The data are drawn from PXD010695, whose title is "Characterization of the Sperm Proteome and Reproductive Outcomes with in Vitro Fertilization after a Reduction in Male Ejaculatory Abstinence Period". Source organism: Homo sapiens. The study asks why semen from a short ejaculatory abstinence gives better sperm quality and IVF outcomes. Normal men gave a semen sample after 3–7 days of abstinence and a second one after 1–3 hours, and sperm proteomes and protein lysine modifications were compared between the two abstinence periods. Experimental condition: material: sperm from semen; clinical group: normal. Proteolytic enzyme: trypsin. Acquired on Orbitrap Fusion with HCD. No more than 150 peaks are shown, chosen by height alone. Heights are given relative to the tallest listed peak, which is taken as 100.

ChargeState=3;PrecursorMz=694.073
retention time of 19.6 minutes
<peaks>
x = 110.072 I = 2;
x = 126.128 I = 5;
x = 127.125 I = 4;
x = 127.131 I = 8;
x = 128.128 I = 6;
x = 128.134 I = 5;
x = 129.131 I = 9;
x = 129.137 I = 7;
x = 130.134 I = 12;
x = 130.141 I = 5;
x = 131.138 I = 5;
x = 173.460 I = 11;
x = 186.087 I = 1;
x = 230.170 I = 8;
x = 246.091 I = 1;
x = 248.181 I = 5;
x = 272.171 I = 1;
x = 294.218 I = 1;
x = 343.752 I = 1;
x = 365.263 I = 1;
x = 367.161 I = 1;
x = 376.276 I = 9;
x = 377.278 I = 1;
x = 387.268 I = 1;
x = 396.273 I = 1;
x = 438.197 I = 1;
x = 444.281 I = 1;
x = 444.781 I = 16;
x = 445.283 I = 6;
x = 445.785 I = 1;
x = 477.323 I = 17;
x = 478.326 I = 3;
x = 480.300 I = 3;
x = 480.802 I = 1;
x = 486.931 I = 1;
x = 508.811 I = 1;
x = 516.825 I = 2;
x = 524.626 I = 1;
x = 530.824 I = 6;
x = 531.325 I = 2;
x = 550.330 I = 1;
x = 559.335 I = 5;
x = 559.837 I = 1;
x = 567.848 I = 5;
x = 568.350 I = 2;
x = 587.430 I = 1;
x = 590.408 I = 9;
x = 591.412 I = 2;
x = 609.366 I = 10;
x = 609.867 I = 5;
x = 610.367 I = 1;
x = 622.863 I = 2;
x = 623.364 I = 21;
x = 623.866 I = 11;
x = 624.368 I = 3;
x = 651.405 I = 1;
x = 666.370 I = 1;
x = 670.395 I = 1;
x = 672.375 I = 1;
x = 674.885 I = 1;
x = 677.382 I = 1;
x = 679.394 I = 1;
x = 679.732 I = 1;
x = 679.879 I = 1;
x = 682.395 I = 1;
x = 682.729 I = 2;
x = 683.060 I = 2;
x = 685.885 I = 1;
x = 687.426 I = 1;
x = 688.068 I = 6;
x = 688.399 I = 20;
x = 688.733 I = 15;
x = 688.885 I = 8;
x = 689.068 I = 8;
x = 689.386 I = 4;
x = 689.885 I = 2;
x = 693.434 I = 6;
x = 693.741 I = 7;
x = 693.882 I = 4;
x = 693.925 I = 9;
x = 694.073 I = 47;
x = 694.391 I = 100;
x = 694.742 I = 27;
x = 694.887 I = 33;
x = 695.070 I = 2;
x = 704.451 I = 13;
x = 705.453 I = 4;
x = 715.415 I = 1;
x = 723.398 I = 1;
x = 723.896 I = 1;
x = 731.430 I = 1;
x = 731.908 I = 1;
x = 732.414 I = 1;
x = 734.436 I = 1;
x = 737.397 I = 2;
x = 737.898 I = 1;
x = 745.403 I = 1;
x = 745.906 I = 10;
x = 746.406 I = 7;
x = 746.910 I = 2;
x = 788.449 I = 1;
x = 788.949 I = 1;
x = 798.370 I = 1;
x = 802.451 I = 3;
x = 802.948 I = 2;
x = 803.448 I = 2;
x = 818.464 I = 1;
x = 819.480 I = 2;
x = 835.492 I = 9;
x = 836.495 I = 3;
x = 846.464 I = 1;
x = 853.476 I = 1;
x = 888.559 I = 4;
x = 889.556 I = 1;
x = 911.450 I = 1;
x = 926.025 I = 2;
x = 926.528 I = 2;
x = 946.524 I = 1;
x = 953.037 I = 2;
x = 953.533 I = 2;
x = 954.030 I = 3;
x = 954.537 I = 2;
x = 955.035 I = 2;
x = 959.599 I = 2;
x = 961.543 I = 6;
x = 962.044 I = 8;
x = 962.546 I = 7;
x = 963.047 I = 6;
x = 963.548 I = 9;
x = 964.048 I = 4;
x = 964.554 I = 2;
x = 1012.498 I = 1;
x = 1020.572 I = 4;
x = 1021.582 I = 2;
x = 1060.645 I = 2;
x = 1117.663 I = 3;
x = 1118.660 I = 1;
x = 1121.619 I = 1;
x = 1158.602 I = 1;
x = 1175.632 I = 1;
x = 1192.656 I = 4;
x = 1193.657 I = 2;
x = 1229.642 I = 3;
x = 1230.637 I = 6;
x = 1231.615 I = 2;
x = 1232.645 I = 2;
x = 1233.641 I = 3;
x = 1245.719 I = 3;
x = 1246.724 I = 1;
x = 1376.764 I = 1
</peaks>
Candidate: (+229.16)-K(+229.16)VSDATGQMNLTK(+229.16) (99%)
Chemical formula: C81[13C]12H161N20[15N]3O27S
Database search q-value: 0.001
Protein: Macrophage-capping protein (CAPG, P40121)
Position in protein: 253-265
Taxon: Homo sapiens
Precursor neutral mass: 2079.197 Da
Specificity: one end was not made by the enzyme
Annotated peaks:
| m/z | ion |
|---|---|
| 126.128 | reporter ion |
| 127.125 | reporter ion |
| 127.131 | reporter ion |
| 128.128 | reporter ion |
| 128.134 | reporter ion |
| 129.131 | reporter ion |
| 129.137 | reporter ion |
| 130.134 | reporter ion |
| 130.141 | reporter ion |
| 131.138 | reporter ion |
| 186.087 | int(GQ) |
| 230.170 | whole tag |
| 246.091 | int(MN) |
| 294.218 | b1++ |
| 343.752 | b2++ |
| 376.276 | y1+ |
| 377.278 | y1+ M+1 |
| 387.268 | b3++ |
| 444.781 | b4++ |
| 445.283 | b4++ M+1 |
| 445.785 | b4++ M+2 |
| 477.323 | y2+ |
| 478.326 | y2+ M+1 |
| 480.300 | b5++ |
| 480.802 | b5++ M+1 |
| 530.824 | b6++ |
| 531.325 | b6++ M+1 |
| 550.330 | b7-H2O++ |
| 559.335 | b7++ |
| 559.837 | b7++ M+1 |
| 587.430 | b1+ |
| 590.408 | y3+ |
| 591.412 | y3+ M+1 |
| 623.364 | b8++ |
| 623.866 | b8++ M+1 |
| 624.368 | b8++ M+2 |
| 679.879 | b9-H2O++ |
| 687.426 | y4-NH3+ |
| 688.068 | p-H2O+++ |
| 688.399 | p-NH3+++ |
| 688.733 | p-NH3+++ M+1 |
| 688.885 | b9++ |
| 689.068 | p-NH3+++ M+2 |
| 689.386 | b9++ M+1 |
| 689.885 | b9++ M+2 |
| 694.073 | p+++ |
| 704.451 | y4+ |
| 705.453 | y4+ M+1 |
| 737.397 | b10-NH3++ |
| 737.898 | b10-NH3++ M+1 |
| 745.906 | b10++ |
| 746.406 | b10++ M+1 |
| 746.910 | b10++ M+2 |
| 802.451 | b11++ |
| 802.948 | b11++ M+1 |
| 803.448 | b11++ M+2 |
| 818.464 | y5-NH3+ |
| 835.492 | y5+ |
| 836.495 | y5+ M+1 |
| 888.559 | b4+ |
| 889.556 | b4+ M+1 |
| 946.524 | y6-NH3+ |
| 959.599 | b5+ |
| 963.548 | y6+ |
| 964.554 | y6+ M+1 |
| 1020.572 | y7+ |
| 1021.582 | y7+ M+1 |
| 1060.645 | b6+ |
| 1117.663 | b7+ |
| 1118.660 | b7+ M+1 |
| 1121.619 | y8+ |
| 1175.632 | y9-NH3+ |
| 1192.656 | y9+ |
| 1193.657 | y9+ M+1 |
| 1245.719 | b8+ |
| 1246.724 | b8+ M+1 |
| 1376.764 | b9+ |